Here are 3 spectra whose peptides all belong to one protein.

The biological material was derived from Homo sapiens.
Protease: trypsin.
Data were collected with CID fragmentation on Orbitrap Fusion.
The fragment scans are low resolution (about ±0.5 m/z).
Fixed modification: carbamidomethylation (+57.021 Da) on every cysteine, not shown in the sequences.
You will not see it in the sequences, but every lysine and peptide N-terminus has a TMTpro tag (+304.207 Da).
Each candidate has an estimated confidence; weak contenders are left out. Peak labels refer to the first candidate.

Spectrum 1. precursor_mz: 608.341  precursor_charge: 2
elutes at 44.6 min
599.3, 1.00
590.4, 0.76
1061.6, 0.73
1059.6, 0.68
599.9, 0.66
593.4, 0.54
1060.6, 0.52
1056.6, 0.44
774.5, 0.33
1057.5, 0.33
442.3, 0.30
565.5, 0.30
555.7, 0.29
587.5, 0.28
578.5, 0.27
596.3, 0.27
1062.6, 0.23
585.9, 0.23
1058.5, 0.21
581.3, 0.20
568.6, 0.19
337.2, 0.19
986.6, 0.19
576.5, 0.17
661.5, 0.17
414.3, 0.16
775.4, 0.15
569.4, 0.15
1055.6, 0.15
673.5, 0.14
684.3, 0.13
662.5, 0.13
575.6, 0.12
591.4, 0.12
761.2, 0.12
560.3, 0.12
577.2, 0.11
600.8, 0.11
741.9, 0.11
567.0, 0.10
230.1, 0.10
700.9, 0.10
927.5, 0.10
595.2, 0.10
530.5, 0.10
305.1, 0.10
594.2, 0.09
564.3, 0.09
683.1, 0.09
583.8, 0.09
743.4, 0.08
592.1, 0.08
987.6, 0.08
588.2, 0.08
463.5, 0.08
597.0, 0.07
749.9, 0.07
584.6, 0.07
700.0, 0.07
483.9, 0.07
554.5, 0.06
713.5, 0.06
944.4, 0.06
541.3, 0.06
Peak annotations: y5 at 560.3; y6 at 661.5; y7 at 774.5; b1 at 442.3; b2 at 555.7; b4 at 743.4; b6 at 944.4; b6-NH3 at 927.5; a1 at 414.3; parent-H2O 2+ at 599.3; y7 13C at 775.4
Possible peptides:
1. HLTSNSPR (confidence 98%)

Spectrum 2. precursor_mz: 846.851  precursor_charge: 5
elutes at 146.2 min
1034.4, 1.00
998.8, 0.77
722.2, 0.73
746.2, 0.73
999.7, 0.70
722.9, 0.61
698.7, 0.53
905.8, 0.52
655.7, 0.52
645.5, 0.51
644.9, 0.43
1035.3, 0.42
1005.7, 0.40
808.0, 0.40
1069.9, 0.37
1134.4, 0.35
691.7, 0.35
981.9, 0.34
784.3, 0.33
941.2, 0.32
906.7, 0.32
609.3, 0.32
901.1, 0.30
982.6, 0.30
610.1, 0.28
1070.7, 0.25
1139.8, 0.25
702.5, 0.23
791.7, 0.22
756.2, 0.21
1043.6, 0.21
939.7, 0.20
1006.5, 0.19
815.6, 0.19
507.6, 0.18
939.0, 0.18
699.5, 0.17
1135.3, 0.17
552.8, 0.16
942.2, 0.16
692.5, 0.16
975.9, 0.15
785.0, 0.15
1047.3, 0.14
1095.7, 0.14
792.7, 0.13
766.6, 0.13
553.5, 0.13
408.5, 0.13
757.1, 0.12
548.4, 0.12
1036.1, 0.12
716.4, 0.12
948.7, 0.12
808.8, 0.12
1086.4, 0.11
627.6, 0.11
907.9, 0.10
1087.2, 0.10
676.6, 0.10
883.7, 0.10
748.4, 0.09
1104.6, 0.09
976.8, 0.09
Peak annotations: y9 at 1095.7; y9 2+ at 548.4; y15 2+ at 791.7; y17 2+ at 905.8; y18 2+ at 941.2; y20 2+ at 1034.4; y21 2+ at 1069.9; y22 2+ at 1134.4; y24 3+ at 939.0; b5 at 702.5; b6 at 815.6; b8 at 1104.6; b13 2+ at 982.6; b14 2+ at 1047.3; y19 2+ or y8 at 998.8
Possible peptides:
1. VAAGVLCELAQDKEAADAIDAEGASAPLMELLHSR (confidence 99%)

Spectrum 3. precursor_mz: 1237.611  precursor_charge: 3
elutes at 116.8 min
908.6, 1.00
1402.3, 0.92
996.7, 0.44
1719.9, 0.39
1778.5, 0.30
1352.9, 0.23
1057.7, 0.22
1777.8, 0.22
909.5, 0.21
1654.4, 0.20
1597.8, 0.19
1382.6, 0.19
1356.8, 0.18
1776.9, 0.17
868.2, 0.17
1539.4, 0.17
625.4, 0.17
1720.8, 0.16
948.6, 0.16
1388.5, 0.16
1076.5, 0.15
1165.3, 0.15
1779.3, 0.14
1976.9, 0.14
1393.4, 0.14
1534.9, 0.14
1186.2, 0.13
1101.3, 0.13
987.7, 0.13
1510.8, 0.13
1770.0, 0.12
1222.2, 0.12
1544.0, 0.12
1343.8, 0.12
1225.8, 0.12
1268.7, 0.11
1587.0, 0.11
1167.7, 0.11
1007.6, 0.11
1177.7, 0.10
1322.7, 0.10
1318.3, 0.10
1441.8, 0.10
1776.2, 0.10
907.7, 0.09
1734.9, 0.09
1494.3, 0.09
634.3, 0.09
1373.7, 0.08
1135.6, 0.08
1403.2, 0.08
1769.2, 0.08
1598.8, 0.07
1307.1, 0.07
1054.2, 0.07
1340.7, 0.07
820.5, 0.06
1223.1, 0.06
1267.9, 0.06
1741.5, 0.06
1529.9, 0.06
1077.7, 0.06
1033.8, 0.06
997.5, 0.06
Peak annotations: y3 at 625.4; y6 at 908.6; y7 at 1007.6; y8 at 1167.7; y9 at 1268.7; y12 at 1510.8; y13 at 1597.8; y14 at 1734.9; y14 2+ at 868.2; y17 2+ at 996.7; y18 2+ at 1054.2; y19 2+ at 1135.6; y20 2+ at 1186.2; y21 2+ at 1267.9; y22 2+ at 1318.3; y25 2+ at 1539.4; y27 2+ at 1654.4; b3 at 634.3; b4 at 820.5; b5 at 948.6; b6 at 1076.5; b7 at 1177.7; b8 at 1340.7; b9 at 1441.8; b11 at 1719.9; b14 at 1976.9; b15 2+ at 1057.7; b16 2+ at 1101.3; b18 2+ at 1165.3; b19 2+ at 1222.2; b21 2+ at 1352.9; b22 2+ at 1402.3; b24 2+ at 1494.3; b25 2+ at 1544.0; y17-H2O 2+ at 987.7; b8-H2O at 1322.7; b21-H2O 2+ at 1343.8; b25-H2O 2+ at 1534.9; y10 or y23 2+ at 1382.6; y6 13C at 909.5; b6 13C at 1077.7; y13 13C at 1598.8; b11 13C at 1720.8
Possible peptides:
1. VTEWQQTYTYDSGIHSGANTCVPSVSSK (confidence 99%)

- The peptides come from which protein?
  Junction plakoglobin (JUP, P14923).

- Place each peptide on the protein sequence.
  VTEWQQTYTYDSGIHSGANTCVPSVSSK (13-40), HLTSNSPR (360-367), VAAGVLCELAQDKEAADAIDAEGASAPLMELLHSR (603-637).

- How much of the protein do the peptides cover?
  71 of its 745 residues (10%).